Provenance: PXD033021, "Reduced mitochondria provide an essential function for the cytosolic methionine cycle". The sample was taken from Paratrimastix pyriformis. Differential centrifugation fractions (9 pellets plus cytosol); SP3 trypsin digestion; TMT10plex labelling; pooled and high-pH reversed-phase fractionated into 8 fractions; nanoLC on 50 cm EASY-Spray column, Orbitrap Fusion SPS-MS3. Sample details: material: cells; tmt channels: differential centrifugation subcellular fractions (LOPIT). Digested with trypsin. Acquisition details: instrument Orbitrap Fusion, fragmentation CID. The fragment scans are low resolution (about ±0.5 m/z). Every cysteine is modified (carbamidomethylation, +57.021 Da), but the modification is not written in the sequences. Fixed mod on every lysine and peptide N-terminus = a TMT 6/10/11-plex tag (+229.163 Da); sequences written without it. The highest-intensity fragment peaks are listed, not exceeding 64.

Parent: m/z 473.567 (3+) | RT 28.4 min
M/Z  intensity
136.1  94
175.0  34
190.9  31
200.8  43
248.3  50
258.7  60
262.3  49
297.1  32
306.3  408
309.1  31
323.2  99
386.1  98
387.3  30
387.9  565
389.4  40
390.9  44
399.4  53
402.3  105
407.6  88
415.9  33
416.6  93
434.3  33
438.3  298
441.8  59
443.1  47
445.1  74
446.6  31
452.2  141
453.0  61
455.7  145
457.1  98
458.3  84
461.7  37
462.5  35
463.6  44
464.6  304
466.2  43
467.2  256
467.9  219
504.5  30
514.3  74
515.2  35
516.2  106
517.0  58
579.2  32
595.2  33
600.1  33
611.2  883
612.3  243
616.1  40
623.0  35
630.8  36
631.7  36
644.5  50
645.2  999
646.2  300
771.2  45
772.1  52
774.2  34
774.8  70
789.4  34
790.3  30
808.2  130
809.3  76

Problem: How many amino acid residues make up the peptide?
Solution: 10 amino acid residues.

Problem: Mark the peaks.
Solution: 175.0 [y1]; 611.2 [y5]; 306.3 [y5^2]; 774.2 [y6]; 452.2 [y7^2]; 645.2 [b4]; 323.2 [b4^2]; 808.2 [b5]; 579.2 [b8^2]; 387.9 [y6^2 or b2]; 516.2 [b3 or y8^2]; 136.1 [imm. Y]; 612.3 [y5 13C]; 646.2 [b4 13C]; 809.3 [b5 13C]

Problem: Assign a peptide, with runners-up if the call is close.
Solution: GTQEYPDHSR
Probability: 0.99
Competing matches: none in contention

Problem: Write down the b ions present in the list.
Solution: b4, b5 and b8.

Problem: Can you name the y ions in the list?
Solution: y1, y5, y6 and y7.

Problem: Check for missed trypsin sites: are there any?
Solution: No missed cleavages.

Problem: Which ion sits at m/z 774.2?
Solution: That peak, m/z 774.2, is y6: the last 6 residues (YPDHSR), charge 1+.